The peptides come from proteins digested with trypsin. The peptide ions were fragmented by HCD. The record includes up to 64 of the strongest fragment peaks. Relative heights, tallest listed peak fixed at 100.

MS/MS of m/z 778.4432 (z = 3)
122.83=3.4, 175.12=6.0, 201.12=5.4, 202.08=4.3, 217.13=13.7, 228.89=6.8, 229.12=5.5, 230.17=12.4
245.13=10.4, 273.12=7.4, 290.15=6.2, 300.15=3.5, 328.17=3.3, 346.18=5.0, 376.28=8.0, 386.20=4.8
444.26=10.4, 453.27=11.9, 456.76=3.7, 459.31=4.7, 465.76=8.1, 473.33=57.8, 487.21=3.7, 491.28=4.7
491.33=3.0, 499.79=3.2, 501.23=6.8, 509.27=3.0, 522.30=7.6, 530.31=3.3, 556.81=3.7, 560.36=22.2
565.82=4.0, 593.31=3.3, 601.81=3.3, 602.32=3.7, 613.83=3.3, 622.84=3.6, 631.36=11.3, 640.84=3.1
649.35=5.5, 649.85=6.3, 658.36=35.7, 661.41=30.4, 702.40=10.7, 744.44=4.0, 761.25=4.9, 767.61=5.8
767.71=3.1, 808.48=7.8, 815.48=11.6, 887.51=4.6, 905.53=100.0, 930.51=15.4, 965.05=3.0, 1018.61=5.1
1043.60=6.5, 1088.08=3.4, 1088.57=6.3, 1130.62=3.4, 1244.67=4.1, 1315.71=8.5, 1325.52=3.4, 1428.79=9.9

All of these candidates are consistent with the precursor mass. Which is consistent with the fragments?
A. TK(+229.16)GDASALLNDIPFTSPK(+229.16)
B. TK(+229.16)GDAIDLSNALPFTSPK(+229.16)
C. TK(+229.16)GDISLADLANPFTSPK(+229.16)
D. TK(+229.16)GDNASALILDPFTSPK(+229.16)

(B)
Matching b and y ions: 14 for A, 23 for B, 13 for C and 10 for D.

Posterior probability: 99%
Fragment ions:
ion	m/z
y1	376.28
y2	473.33
y3	560.36
y4	661.41
y5	808.48
y6	905.53
y6²⁺	453.27
y7	1018.61
b2	459.31
b4	631.36
b5	702.40
b6	815.48
b7	930.51
b7²⁺	465.76
b8	1043.60
b8²⁺	522.30
b9	1130.62
b9²⁺	565.82
b10	1244.67
b10²⁺	622.84
b11	1315.71
b11²⁺	658.36
b12	1428.79
y6-H2O	887.51
y6-H2O²⁺	444.26
b7-H2O²⁺	456.76
b9-H2O²⁺	556.81
b10-H2O²⁺	613.83
b11-H2O²⁺	649.35
b11-NH3²⁺	649.85
LS internal	201.12
SN internal	202.08
PF-CO internal	217.13
ID internal	229.12
PF internal	245.13
SNA internal	273.12
DAI internal	300.15
PFT-H2O internal	328.17
PFT internal	346.18
LSNA internal	386.20
K(+229.16)GD internal	530.31
tag ion	230.17